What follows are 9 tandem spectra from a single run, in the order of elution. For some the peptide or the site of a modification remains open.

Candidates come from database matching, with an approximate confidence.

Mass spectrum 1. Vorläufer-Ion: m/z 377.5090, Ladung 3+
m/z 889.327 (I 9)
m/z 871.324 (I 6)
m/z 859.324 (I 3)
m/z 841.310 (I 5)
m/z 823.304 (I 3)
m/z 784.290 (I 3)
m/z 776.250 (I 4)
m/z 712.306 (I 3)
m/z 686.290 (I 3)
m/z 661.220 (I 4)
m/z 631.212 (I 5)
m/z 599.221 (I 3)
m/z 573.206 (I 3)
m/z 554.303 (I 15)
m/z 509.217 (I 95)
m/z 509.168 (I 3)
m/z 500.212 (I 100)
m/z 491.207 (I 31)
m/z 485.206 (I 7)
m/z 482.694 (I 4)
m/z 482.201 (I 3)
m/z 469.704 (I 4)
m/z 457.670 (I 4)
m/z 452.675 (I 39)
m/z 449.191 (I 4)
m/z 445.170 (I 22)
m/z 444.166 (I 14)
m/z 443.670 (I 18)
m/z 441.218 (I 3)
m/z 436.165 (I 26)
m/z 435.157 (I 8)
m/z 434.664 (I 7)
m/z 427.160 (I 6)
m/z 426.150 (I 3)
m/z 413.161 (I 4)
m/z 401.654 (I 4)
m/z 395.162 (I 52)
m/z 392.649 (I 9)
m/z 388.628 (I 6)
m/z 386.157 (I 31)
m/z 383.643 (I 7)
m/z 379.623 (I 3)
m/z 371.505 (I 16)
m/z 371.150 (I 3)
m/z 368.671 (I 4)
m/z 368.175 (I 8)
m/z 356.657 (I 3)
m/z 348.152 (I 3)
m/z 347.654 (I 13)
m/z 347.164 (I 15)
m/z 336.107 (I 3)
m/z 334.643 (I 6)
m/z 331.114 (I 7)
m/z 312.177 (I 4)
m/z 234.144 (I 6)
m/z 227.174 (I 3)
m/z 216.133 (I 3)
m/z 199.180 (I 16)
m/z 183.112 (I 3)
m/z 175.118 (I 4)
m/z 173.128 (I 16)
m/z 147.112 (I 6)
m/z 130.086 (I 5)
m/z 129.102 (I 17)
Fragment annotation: {"y1 +K": 147.11, "y2 +S": 234.14, "y7^2": 395.16, "y8^2 +D": 452.68, "y9^2 +L": 509.22, "b2 +IL": 227.17, "b8^2": 449.19, "y1-18": 129.10, "y1-17": 130.09, "y2-18": 216.13, "y7-18^2": 386.16, "y8-18^2": 443.67, "y8-17^2": 444.17, "y9-18^2": 500.21, "a2": 199.18, "precursor-18^3": 371.51}
Leading candidate: ILDHAPPDSK + a calcium ion in place of two protons (+37.947 Da) (site open) (confidence 90%)
Protein match: Putative heme-copper oxidase subunit II (coxB, A0A060HPG5); Neutral mass: 1129.505 Da

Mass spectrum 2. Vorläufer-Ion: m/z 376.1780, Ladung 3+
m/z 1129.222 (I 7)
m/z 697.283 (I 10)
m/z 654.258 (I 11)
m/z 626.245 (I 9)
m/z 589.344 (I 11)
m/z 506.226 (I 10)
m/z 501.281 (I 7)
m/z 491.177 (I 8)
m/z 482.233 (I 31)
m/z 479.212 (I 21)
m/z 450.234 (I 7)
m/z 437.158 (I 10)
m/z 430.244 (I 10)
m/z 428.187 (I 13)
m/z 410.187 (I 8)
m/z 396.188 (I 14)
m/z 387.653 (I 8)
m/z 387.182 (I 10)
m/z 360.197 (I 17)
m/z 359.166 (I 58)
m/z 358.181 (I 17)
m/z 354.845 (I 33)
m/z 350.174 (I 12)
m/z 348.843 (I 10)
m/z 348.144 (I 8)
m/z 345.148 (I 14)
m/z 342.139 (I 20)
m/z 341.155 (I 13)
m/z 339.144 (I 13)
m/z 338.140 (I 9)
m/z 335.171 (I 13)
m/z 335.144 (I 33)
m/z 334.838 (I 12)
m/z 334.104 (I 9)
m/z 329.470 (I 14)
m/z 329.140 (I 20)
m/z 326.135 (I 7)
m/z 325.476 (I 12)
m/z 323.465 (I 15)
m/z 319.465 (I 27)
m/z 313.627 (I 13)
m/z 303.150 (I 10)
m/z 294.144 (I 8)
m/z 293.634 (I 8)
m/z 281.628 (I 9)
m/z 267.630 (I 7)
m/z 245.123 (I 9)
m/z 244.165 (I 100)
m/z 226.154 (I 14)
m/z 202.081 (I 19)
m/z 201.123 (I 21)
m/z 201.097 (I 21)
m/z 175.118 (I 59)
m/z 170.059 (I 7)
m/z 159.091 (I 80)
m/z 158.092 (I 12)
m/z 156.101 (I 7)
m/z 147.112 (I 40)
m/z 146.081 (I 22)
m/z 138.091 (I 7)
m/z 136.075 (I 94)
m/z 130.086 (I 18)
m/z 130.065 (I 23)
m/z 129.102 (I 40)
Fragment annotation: nothing assigned
Leading candidate: no confident match
Neutral mass: 1125.512 Da

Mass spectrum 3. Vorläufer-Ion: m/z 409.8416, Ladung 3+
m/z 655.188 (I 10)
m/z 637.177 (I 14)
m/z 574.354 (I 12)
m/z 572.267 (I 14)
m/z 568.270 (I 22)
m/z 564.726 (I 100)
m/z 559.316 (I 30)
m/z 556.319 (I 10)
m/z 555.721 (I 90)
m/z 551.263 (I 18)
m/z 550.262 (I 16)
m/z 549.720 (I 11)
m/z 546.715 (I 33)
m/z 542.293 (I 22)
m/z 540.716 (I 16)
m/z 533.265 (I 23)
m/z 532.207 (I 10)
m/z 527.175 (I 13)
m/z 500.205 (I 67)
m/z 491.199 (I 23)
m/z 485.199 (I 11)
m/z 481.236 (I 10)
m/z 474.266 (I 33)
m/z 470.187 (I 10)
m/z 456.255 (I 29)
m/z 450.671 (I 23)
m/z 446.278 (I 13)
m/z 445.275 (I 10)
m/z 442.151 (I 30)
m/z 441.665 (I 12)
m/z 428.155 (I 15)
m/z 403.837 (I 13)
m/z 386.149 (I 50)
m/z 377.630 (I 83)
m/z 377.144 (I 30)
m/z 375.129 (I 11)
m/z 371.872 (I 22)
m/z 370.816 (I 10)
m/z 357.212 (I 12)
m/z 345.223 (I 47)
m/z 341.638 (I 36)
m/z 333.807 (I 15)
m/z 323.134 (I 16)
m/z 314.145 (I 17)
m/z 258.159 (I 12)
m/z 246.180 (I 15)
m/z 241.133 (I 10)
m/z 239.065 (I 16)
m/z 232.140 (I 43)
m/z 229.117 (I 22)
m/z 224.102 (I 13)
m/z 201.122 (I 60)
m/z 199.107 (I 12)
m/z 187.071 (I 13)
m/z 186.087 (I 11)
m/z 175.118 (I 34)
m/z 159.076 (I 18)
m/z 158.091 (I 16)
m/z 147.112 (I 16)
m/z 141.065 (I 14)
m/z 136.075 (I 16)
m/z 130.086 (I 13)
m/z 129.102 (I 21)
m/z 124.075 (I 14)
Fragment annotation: {"y1 +R": 175.12, "y2 +G": 232.14, "y3 +I": 345.22, "y4 +E": 474.27, "y7^2 +SGD(+37.95)": 386.15, "y8^2 +E": 450.67, "y9^2 +V": 500.21, "y9^3": 333.81, "y10^2 +E": 564.73, "b2 +VE": 229.12, "y1-17": 158.09, "y4-18": 456.26, "y7-18^2": 377.14, "y8-18^2": 441.67, "y9-18^2": 491.20, "y10-18^2": 555.72, "a2": 201.12, "precursor-18^3": 403.84}
Leading candidate: VEVESGDEIGR plus a calcium ion in place of two protons (+37.947 Da), site not determined (confidence 90%)
Protein match: histidine kinase (NVIE_026350, A0A060HK76); Neutral mass: 1226.503 Da

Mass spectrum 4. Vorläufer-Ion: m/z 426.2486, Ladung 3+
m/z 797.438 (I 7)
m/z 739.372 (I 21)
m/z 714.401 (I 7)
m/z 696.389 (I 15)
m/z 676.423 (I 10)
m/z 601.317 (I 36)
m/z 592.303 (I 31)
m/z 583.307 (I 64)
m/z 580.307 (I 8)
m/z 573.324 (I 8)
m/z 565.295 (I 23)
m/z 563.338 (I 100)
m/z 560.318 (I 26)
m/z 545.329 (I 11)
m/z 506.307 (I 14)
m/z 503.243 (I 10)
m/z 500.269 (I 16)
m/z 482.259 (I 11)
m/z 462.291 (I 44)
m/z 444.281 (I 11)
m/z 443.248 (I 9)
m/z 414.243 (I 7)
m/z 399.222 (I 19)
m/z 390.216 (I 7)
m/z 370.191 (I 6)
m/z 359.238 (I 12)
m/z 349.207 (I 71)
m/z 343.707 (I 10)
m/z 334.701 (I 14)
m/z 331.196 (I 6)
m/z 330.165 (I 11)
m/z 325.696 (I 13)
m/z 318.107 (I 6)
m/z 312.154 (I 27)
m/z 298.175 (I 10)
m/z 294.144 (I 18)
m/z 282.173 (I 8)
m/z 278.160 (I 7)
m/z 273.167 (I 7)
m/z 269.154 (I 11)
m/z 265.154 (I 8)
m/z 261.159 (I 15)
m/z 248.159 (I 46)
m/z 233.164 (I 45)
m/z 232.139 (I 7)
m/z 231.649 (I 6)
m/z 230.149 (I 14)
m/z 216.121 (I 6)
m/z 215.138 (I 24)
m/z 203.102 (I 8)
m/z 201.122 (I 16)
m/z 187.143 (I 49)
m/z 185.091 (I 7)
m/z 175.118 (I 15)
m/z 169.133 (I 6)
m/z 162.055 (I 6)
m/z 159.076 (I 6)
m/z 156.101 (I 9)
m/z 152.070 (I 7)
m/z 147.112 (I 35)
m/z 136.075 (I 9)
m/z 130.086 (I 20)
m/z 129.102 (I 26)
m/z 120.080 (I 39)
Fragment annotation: {"y1 +K": 147.11, "y2 +T": 248.16, "y3 +T": 349.21, "y4 +L": 462.29, "y4^2": 231.65, "y5 +T": 563.34, "y5^2": 282.17, "y6 +I": 676.42, "b2 +EK(+72.02)": 330.17, "b3 +I": 443.25, "b4 +G": 500.27, "b5 +T": 601.32, "b6 +I": 714.40, "y1-18": 129.10, "y1-17": 130.09, "y2-18": 230.15, "y3-18": 331.20, "y4-18": 444.28, "y5-18": 545.33, "y5-18^2": 273.17, "b2-18": 312.15, "b4-18": 482.26, "b5-18": 583.31, "b6-18": 696.39, "b7-18": 797.44, "b7-18^2": 399.22, "a5": 573.32, "internal GT": 159.08, "internal TT-18": 185.09, "internal TI-28": 187.14, "internal TT": 203.10, "internal TI": 215.14}
Leading candidate: EK(+72.02)IGTITLTTK (confidence 55%)
Neutral mass: 1275.724 Da

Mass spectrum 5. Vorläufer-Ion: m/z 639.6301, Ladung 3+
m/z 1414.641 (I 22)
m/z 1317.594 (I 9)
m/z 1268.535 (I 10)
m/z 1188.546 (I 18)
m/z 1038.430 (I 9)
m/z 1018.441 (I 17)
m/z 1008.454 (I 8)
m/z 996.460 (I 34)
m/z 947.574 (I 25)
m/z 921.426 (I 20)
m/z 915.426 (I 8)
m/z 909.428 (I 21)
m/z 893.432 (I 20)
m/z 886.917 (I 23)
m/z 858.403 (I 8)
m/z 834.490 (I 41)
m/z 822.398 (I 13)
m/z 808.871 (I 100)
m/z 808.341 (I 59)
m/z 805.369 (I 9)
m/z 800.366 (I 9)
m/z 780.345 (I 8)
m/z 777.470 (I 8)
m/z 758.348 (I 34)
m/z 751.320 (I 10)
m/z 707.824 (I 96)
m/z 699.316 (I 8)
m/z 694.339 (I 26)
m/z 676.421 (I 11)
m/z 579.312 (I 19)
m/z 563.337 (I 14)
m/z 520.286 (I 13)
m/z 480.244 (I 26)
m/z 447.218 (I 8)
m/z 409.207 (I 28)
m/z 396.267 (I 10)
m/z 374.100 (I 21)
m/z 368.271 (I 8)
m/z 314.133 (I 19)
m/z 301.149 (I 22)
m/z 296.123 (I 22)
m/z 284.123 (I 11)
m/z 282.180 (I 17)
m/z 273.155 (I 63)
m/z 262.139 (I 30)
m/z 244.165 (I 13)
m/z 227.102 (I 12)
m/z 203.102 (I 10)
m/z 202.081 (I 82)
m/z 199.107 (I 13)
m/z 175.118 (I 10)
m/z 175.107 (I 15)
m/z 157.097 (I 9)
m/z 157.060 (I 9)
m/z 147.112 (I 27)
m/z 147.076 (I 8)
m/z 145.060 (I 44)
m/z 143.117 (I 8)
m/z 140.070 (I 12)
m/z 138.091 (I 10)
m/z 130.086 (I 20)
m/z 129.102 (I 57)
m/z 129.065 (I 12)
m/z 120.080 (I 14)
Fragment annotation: {"y1 +K": 147.11, "y2 +D": 262.14, "y3 +F": 409.21, "y4 +A": 480.24, "y5 +V": 579.31, "y6 +D": 694.34, "y7 +Q": 822.40, "y8 +S": 909.43, "y9 +S": 996.46, "y12 +E(+21.98)GI": 1317.59, "y13 +P": 1414.64, "y13^2": 707.82, "y14^2 +T": 758.35, "y15^2 +T": 808.87, "y16^2 +V": 858.40, "y17^2 +G": 886.92, "y18^2 +G": 915.43, "b2 +SG": 145.06, "b3 +G": 202.08, "b4 +V": 301.15, "b8": 751.32, "b9 +G": 808.34, "b10 +I": 921.43, "b11 +S": 1008.45, "y1-18": 129.10, "y1-17": 130.09, "y7-17": 805.37, "y13-17^2": 699.32, "y15-17^2": 800.37, "a4": 273.16, "a9": 780.35, "a10": 893.43, "internal GV": 157.10, "internal TT-28": 175.11, "internal TP": 199.11, "internal TT": 203.10, "imm F": 120.08}
Leading candidate: SGGVTTPEGISSQDVAFDK with a sodium ion in place of a proton (+21.982 Da); the site is not settled (confidence 90%)
Protein match: Uncharacterized protein (NVIE_028080, A0A060HKP0); Neutral mass: 1915.868 Da

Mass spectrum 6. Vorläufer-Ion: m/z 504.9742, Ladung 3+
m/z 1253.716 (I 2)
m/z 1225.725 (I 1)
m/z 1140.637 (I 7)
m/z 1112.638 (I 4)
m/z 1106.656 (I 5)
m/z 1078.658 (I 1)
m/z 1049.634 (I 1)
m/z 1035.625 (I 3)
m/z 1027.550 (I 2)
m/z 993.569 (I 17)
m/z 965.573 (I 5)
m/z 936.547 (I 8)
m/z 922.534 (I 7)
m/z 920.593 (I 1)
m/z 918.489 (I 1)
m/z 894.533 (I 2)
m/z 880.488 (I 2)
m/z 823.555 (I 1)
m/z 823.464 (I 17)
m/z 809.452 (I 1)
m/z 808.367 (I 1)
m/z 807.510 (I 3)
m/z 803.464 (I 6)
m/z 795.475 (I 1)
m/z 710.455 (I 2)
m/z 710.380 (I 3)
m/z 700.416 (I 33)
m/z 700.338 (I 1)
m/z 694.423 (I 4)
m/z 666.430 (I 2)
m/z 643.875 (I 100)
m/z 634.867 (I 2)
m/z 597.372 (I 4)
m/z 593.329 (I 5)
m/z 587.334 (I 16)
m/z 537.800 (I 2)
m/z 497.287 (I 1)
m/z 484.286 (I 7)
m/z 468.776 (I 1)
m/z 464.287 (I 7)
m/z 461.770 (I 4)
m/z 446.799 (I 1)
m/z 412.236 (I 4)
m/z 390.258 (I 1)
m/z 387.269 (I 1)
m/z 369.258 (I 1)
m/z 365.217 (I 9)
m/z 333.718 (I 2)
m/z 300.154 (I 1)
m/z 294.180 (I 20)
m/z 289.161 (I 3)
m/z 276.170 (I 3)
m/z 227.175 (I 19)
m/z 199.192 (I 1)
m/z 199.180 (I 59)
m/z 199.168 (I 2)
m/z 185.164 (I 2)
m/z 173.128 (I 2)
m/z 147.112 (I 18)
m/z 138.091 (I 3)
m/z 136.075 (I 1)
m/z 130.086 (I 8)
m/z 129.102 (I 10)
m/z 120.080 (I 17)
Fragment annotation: {"y1 +K": 147.11, "y2 +F": 294.18, "y3 +A": 365.22, "y4 +V": 464.29, "y5 +E": 593.33, "y7 +PL": 803.46, "y8 +D": 918.49, "y9^2 +R": 537.80, "y10^2 +V": 587.33, "y11^2 +L": 643.88, "y12^2 +L": 700.42, "b2 +LL": 227.18, "b6": 710.46, "b7 +P": 807.51, "b8 +L": 920.59, "b9 +E": 1049.63, "y1-18": 129.10, "y1-17": 130.09, "y2-18": 276.17, "y11-18^2": 634.87, "a2": 199.18, "internal EVA": 300.15, "internal LVR": 369.26, "internal LVRD": 484.29, "imm F": 120.08}
Leading candidate: LLLVRDPLEVAFK (confidence 99%)
Calculated mass: 1511.9076 Da; Protein match: Ammonia-monooxygenase subunit A (amoA, F4N9Y5); Neutral mass: 1511.901 Da

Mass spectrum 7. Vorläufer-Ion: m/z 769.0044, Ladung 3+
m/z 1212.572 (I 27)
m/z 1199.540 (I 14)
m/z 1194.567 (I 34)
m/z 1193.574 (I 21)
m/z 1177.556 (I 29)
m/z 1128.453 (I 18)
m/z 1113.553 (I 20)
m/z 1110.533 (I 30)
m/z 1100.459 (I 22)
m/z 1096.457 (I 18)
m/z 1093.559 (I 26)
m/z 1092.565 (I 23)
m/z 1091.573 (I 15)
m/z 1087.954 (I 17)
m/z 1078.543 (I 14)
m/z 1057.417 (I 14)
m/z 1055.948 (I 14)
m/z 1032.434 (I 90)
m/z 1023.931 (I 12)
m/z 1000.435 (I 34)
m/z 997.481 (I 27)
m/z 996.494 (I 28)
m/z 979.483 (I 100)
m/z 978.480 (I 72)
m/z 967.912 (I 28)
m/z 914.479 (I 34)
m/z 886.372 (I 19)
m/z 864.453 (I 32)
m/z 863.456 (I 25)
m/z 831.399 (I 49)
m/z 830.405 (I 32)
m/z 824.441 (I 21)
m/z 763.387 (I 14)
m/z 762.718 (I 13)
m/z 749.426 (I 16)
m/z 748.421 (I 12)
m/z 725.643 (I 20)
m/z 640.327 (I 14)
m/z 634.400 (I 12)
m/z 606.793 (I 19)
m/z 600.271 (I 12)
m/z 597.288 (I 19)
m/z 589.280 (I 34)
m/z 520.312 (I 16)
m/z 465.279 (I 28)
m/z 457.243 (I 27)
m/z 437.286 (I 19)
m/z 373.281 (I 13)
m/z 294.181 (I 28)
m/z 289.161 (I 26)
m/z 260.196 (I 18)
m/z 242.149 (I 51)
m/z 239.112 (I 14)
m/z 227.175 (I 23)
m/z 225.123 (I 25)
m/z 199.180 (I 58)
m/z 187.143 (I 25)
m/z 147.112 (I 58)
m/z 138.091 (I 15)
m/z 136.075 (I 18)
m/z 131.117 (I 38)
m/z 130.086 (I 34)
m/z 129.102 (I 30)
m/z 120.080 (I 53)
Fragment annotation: {"y1 +K": 147.11, "y2 +F": 294.18, "y3 +Y": 457.24, "y9": 1177.56, "y9^2": 589.28, "y16^2": 967.91, "y17^2 +E": 1032.43, "y18^2 +Q": 1096.46, "b2 +IQ": 242.15, "b9": 1057.42, "b10 +A": 1128.45, "y1-18": 129.10, "y1-17": 130.09, "y9-64": 1113.55, "y17-64^2": 1000.44, "y18-17^2": 1087.95, "b2-17": 225.12, "a10": 1100.46, "imm F": 120.08, "imm Y": 136.08}
Leading candidate: IQEYDTNNGAPFDM(+15.99)TIYFK and a sodium ion in place of a proton (+21.982 Da), position not fixed by the fragments (confidence 90%)
Protein match: Uncharacterized protein (NVIE_027290, A0A060HPE4); Neutral mass: 2303.991 Da

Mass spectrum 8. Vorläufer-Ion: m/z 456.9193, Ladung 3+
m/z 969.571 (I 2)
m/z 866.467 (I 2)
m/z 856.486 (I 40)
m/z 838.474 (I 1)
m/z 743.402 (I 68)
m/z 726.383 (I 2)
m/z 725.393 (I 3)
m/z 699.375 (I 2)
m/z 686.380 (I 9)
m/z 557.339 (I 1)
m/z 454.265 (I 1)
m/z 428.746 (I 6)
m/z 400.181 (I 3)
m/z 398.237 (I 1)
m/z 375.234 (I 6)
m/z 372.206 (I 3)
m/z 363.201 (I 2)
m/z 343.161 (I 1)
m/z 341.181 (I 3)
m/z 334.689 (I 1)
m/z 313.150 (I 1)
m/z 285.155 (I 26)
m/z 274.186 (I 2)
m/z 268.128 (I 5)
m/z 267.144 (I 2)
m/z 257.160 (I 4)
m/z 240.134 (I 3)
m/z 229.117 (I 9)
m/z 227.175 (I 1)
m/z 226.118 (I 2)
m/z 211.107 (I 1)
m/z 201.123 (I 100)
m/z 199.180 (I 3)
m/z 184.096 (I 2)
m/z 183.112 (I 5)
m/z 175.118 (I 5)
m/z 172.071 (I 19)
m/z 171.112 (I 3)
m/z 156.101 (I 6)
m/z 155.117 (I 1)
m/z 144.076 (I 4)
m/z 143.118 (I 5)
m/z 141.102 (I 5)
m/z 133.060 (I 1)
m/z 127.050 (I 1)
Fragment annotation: {"y1 +R": 175.12, "y2 +V": 274.19, "y3 +T": 375.23, "y5 +T(-18.01)V": 557.34, "y6 +E": 686.38, "y7 +G": 743.40, "y7^2": 372.21, "y8 +L": 856.49, "y8^2": 428.75, "y9 +L": 969.57, "b2 +DI": 229.12, "b3 +N": 343.16, "b4 +G": 400.18, "y2-17": 257.16, "y6-18^2": 334.69, "y7-18": 725.39, "y7-17": 726.38, "y7-18^2": 363.20, "y8-18": 838.47, "b2-18": 211.11, "a2": 201.12, "internal GL-28": 143.12, "internal NG-28": 144.08, "internal T(-18.01)V-28": 155.12, "internal GL": 171.11, "internal NG": 172.07, "internal T(-18.01)V": 183.11, "internal LL-28": 199.18, "internal LL": 227.18, "internal ING": 285.16, "internal INGL": 398.24}
Leading candidate: DINGLLGET(-18.01)VTVR (confidence 75%); alternatively DINGLLGE(-18.01)TVTVR (confidence 10%)
Protein match: Uncharacterized protein (NVIE_014250, A0A060HK41); Neutral mass: 1367.736 Da

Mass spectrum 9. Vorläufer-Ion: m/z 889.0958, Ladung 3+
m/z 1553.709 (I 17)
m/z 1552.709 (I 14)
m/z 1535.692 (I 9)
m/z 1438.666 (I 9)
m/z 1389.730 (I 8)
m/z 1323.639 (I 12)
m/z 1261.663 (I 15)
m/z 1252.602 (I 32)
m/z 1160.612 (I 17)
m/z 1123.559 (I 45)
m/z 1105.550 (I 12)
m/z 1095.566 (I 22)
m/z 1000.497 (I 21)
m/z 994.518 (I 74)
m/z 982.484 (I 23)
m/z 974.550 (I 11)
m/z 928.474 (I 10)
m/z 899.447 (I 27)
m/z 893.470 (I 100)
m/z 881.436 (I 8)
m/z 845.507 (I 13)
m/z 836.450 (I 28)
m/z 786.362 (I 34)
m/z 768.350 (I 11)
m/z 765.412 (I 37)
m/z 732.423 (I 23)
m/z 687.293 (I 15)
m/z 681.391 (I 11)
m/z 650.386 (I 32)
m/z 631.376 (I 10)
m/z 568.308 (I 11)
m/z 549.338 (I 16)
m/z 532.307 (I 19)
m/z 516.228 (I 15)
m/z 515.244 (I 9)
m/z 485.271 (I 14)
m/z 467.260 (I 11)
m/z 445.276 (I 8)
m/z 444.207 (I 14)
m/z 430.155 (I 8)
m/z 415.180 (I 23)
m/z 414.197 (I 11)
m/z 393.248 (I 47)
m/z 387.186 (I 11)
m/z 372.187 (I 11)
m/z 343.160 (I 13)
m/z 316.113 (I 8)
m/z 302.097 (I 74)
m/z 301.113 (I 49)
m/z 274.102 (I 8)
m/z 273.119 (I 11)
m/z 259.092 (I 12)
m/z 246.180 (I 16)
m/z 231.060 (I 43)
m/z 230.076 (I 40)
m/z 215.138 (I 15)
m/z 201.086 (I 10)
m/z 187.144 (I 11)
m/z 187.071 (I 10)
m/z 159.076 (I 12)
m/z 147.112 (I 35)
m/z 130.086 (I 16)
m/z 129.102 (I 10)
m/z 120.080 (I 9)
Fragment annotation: {"y1 +K": 147.11, "y2 +V": 246.18, "y3 +F": 393.25, "y5 +GV": 549.34, "y6 +T": 650.39, "y7 +D": 765.41, "y8 +A": 836.45, "y9 +G": 893.47, "y10 +T": 994.52, "y11 +E": 1123.56, "y12 +E": 1252.60, "y13 +A": 1323.64, "y14 +D": 1438.67, "y15 +N": 1552.71, "b2 +N(+0.98)D": 231.06, "b3 +A": 302.10, "b4 +I": 415.18, "b5 +T": 516.23, "b8 +GGG": 687.29, "b9 +V": 786.36, "b10 +L": 899.45, "b11 +T": 1000.50, "y1-18": 129.10, "y1-17": 130.09, "y5-17": 532.31, "y11-18": 1105.55, "y15-17": 1535.69, "b9-18": 768.35, "b10-18": 881.44, "b11-18": 982.48, "b12-18": 1095.57, "a3": 274.10, "a4": 387.19, "internal TG": 159.08, "internal DA": 187.07, "internal IT-28": 187.14, "internal AE": 201.09, "internal IT": 215.14, "internal ND": 230.08, "internal EE": 259.09, "internal TGGG": 273.12, "internal NDA": 301.11, "internal DAE": 316.11, "internal IND": 343.16, "internal INDA": 414.20, "internal NDAE": 430.16, "internal TIND": 444.21, "imm F": 120.08, "y15 M+1": 1553.71}
Leading candidate: N(+0.98)DAITGGGVLTINDAEETGADTGVFVK (confidence 95%)
Calculated mass: 2664.2766 Da; Protein match: Uncharacterized protein (NVIE_016740, A0A060HS03); Neutral mass: 2664.266 Da

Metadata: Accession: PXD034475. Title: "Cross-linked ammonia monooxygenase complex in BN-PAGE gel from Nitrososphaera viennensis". The biological source of the sample is Nitrososphaera viennensis EN76. Membranes from ultracentrifugation, DDM extraction, BN-PAGE; AMO band cut and cross-linked in-gel with DSSO, trypsin digestion; nano-LC (UltiMate 3000 RSLC) on Q Exactive HF-X, with or without FAIMS at CV -40/-55/-70 V. Sample conditions: strain: EN76; material: membrane protein complex (ammonia monooxygenase band); treatment: DSSO cross-linking; medium: freshwater medium with ammonium chloride and pyruvate, continuous culture; extract: DDM membrane extract, BN-PAGE band 7. The peptides come from proteins digested with trypsin. The experiment used HCD for fragmentation.